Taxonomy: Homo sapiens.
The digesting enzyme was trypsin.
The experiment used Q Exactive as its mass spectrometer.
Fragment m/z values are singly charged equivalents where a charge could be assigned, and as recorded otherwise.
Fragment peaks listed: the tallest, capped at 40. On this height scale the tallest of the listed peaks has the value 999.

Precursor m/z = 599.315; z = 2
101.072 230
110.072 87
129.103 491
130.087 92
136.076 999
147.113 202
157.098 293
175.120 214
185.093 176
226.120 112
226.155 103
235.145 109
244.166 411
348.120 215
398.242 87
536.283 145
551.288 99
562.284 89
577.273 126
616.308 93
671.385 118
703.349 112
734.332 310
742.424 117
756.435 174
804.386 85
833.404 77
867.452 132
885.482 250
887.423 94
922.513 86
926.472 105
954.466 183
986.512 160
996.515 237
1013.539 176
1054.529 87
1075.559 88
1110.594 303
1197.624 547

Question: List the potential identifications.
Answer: {"SPQENLREPK": "99%"}

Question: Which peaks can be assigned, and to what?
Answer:
  101.07 imm Q
  129.10 y1-H2O
  130.09 y1-NH3
  147.11 y1
  157.10 a2
  185.09 b2
  226.16 y2-H2O
  244.17 y2
  756.44 y6
  885.48 y7
  926.47 a8
  954.47 b8
  996.52 y8-NH3
  1013.54 y8
  1110.59 y9
  1197.62 precursor

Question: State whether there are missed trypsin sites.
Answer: Missed cleavage count: 1; located after R7.

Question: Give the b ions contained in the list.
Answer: b2 and b8.